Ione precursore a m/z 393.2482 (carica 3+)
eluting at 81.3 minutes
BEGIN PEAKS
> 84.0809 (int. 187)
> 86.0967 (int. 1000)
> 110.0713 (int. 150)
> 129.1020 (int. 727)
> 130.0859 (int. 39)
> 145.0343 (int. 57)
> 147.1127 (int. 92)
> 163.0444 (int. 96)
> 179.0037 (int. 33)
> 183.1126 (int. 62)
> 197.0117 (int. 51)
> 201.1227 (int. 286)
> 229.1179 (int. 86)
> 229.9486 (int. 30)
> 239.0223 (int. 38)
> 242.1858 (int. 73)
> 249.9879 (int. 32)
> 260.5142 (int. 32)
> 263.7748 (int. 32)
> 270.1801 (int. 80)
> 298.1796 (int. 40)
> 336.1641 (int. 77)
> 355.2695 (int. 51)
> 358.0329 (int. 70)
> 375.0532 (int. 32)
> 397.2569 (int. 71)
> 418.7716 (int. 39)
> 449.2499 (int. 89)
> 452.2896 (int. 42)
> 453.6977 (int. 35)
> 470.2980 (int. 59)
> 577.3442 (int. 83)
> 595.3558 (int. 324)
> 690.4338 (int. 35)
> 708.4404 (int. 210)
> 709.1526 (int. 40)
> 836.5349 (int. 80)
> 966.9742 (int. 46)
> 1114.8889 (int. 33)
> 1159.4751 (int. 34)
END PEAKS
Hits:
  LDIKLPTHIK, 0.99
Modified residues: none | Formula: C55H96N14O14 | Monoisotopic mass: 1176.7230 Da | Error: -0.2 ppm | Residues whose order the peaks leave open: L1-D2, P6-T7, H8-I9
Matched peaks: 147.1127: y1; 397.2569: y3; 595.3558: y5; 298.1796: y5(2+); 708.4404: y6; 836.5349: y7; 418.7716: y7(2+); 229.1179: b2; 470.2980: b4; 129.1020: y1-H2O; 130.0859: y1-NH3; 242.1858: y2-H2O; 577.3442: y5-H2O; 690.4338: y6-H2O; 452.2896: b4-H2O; 201.1227: a2; 336.1641: int PTH; 355.2695: int IKL; 449.2499: int LPTH; 84.0809: imm(K-NH3); 86.0967: imm(L/I); 110.0713: imm(H)

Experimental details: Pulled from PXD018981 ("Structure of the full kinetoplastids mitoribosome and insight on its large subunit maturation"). The study covers Leishmania tarentolae and Trypanosoma cruzi cruzi. The enzyme used for digestion was trypsin. Measurements were performed with Q Exactive as the instrument.